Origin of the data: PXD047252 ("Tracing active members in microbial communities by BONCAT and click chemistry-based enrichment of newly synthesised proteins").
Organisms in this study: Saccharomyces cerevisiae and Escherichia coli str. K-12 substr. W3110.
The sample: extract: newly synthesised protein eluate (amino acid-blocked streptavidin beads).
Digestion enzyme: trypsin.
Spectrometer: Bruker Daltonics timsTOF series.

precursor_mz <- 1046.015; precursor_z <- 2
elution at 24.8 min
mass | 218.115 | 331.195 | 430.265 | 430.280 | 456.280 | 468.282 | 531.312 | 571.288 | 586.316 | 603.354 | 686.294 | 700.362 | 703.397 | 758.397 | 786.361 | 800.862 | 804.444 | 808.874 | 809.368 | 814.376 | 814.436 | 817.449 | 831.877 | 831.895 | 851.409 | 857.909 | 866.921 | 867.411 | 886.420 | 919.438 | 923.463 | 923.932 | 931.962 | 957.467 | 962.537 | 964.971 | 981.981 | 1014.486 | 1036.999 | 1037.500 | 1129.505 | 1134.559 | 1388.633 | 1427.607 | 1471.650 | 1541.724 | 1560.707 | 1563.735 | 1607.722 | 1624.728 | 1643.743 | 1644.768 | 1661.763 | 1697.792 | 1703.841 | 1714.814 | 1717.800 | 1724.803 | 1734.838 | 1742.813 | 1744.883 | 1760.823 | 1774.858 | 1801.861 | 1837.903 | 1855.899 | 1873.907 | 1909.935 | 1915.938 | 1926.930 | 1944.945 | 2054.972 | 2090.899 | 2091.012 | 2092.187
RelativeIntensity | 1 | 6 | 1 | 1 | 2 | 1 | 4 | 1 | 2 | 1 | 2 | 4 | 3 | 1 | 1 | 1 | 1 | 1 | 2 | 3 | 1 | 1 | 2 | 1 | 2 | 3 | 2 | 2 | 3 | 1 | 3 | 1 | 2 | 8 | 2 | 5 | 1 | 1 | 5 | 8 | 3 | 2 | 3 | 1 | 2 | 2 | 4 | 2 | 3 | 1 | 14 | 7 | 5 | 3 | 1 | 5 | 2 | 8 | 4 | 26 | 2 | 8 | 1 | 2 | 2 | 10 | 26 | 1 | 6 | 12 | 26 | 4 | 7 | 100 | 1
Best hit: EVASKANDAAGDGTTTATVLAQ
Confidence: 99%
Next best: nothing close
Monoisotopic mass: 2090.0128 Da
Backbone bonds with an ion: 14 of 21
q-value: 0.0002
Observed mass: 2090.015 Da
Ions assigned: y2+ 218.115 | y3+ 331.195 | y4+ 430.265 | y5+ 531.312 | y7+ 703.397 | y8+ 804.444 | y12+ 1134.559 | y20++ 931.962 | b6+ 586.316 | b7+ 700.362 | b9+ 886.420 | b10+ 957.467 | b11+ 1014.486 | b12+ 1129.505 | b15+ 1388.633 | b17+ 1560.707 | b18+ 1661.763 | b19+ 1760.823 | b20+ 1873.907 | b21+ 1944.945 | y19-NH3+ 1774.858 | b15-NH3++ 686.294 | b16-H2O+ 1471.650 | b18-H2O+ 1643.743 | b19-H2O+ 1742.813 | b20-H2O+ 1855.899 | b21-H2O+ 1926.930 | precursor-H2O++ 1036.999 | precursor-NH3++ 1037.500 | precursor+ 2091.012